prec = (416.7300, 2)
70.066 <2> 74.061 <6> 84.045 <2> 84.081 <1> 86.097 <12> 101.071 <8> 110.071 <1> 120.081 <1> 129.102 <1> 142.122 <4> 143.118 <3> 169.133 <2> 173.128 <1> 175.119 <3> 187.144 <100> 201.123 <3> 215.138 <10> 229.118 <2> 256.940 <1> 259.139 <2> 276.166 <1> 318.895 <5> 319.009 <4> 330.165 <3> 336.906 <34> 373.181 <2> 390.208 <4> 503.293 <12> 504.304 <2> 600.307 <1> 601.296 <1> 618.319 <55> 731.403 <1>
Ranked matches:
1. TIDINTR: 99%
Calculated monoisotopic mass: 831.4450 Da | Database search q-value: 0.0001 | Species: Saccharomyces cerevisiae | Residues whose order the peaks leave open: none
Fragment ions:
74.061 → a1
86.097 → immonium L/I
175.119 → y1
187.144 → a2
201.123 → internal ID-CO
215.138 → b2
229.118 → internal ID
259.139 → y2-NH3
276.166 → y2
330.165 → b3
373.181 → y3-NH3
390.208 → y3
503.293 → y4
600.307 → y5-H2O
601.296 → y5-NH3
618.319 → y5
731.403 → y6

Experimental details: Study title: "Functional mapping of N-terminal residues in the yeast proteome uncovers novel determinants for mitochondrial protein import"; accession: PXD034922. Organism of origin: Saccharomyces cerevisiae. Sample conditions: strain: BY4741; material: cells; genotype: NAT3-protein A tagged; treatment: bait Nat3p (NatB); extract: IgG affinity purification of translating ribosomes (sel-TRAP). The proteins underwent trypsin digestion. Fragment spectra were generated by HCD and measured on Q Exactive.